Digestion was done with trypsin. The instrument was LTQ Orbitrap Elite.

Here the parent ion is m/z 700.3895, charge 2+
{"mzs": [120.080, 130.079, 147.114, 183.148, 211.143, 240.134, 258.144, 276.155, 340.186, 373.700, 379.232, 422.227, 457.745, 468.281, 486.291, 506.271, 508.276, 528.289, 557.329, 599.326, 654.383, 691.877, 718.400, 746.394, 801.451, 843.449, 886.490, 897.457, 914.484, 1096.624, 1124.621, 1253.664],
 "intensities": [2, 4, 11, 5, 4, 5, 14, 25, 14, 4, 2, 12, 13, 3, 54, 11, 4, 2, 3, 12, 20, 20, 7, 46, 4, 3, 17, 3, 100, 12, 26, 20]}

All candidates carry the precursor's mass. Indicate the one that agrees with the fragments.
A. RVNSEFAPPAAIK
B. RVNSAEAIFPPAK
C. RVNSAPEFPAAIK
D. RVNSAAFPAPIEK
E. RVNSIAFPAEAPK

D, peptide RVNSAAFPAPIEK.

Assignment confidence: 99%
Marked peaks: 914.484 b9+ | 486.291 y4+ | 746.394 b7+ | 1124.621 b11+ | 276.155 y2+ | 691.877 prec-NH3++ | 654.383 y6+ | 1253.664 b12+ | 886.490 a9+ | 340.186 int. PIE | 258.144 y2-H2O+ | 457.745 b9++ | 422.227 b8++ | 1096.624 a11+ | 599.326 b6+ | 506.271 b10++ | 147.114 y1+ | 718.400 a7+ | 183.148 int. PI-CO | 211.143 int. PI | 373.700 b7++ | 801.451 y7+ | 508.276 int. PAPIE | 557.329 y5+ | 468.281 y4-H2O+ | 897.457 b9-NH3+ | 843.449 b8+ | 379.232 int. PAPI | 528.289 b5+ | 120.080 immonium F